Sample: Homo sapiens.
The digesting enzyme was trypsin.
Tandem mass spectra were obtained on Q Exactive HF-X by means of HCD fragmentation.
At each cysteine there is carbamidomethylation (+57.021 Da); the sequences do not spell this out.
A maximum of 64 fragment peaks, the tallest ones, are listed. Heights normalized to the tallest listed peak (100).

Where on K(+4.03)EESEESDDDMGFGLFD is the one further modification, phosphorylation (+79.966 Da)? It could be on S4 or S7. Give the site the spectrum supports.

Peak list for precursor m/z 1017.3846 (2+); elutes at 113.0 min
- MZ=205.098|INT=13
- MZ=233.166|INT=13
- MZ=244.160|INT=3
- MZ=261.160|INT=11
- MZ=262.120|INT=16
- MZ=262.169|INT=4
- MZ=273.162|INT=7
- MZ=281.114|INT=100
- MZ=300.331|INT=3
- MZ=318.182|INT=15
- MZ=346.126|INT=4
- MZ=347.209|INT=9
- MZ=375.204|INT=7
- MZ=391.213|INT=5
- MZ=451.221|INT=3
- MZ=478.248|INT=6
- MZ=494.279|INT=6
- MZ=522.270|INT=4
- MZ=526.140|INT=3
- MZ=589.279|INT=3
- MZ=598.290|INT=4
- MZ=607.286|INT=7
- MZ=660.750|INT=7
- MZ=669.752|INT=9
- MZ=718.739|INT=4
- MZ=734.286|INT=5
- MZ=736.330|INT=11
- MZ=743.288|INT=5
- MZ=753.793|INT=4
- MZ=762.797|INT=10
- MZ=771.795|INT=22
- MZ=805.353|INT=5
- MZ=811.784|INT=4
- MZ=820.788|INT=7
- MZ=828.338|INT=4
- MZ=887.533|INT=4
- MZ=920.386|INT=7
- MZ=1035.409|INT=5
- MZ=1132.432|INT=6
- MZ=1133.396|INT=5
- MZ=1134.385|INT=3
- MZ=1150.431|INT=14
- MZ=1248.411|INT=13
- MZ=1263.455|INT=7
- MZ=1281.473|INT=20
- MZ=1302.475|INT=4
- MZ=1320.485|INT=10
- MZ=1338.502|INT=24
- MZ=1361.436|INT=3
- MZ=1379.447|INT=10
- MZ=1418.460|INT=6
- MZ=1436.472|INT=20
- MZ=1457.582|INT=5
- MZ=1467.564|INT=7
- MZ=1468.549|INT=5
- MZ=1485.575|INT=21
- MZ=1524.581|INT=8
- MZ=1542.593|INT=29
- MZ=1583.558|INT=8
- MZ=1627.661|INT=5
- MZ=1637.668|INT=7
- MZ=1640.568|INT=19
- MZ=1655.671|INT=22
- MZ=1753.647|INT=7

b4 at 478.248, b5 at 607.286 and b6 at 736.330 can be matched with the modification on S7, but not with it on S4. K(+4.03)EESEES(+79.97)DDDMGFGLFD, modified at S7.

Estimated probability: 0.99
Assigned peaks: y2 at 281.11 | b14-H3PO4 at 1542.59 | b12-H3PO4 at 1338.50 | b15-H3PO4 at 1655.67 | b14-H3PO4^2 at 771.80 | b13-H3PO4 at 1485.58 | b12 at 1436.47 | b11-H3PO4 at 1281.47 | b14 at 1640.57 | internal GFG at 262.12 | internal FGL at 318.18 | b10-H3PO4 at 1150.43 | internal GF at 205.10 | b10 at 1248.41 | internal LF-CO at 233.17 | internal LF at 261.16 | b6 at 736.33 | b11 at 1379.45 | b12-H3PO4^2 at 669.75 | b13 at 1583.56 | b14^2 at 820.79 | internal GFGL at 375.20 | b15 at 1753.65 | b5 at 607.29 | b8-H3PO4 at 920.39 | b4 at 478.25 | b12-H2O at 1418.46 | b9-H3PO4 at 1035.41 | b13-H3PO4^2 at 743.29 | b7-H3PO4 at 805.35 | b9 at 1133.40 | b3 at 391.21 | b15-H3PO4^2 at 828.34 | b14-H2O^2 at 811.78 | b12^2 at 718.74 | y5 at 598.29 | internal EES at 346.13 | b2 at 262.17 | b2-H2O at 244.16 | y4 at 451.22 | b5-H2O at 589.28 | b11-H2O at 1361.44